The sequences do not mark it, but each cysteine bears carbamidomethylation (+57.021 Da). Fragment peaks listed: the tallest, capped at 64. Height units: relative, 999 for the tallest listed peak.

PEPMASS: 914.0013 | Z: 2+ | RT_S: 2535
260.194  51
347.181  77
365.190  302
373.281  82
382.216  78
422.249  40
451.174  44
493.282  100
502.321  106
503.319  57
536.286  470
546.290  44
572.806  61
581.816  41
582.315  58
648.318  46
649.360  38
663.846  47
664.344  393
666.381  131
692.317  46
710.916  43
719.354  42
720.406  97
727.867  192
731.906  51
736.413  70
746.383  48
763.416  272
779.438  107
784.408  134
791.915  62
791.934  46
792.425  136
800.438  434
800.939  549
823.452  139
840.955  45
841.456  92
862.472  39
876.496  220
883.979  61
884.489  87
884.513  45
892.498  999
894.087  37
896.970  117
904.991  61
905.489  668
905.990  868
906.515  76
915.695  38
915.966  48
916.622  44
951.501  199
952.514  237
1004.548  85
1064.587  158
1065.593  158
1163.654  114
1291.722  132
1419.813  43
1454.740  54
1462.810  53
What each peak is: none
Best match: no confident match
Observed mass: 1825.988 Da

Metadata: Conditions of this sample: organism: Macaca fascicularis; material: sperm. Peptides were generated by digestion with trypsin. The mass spectrometer used for acquisition was timsTOF Pro.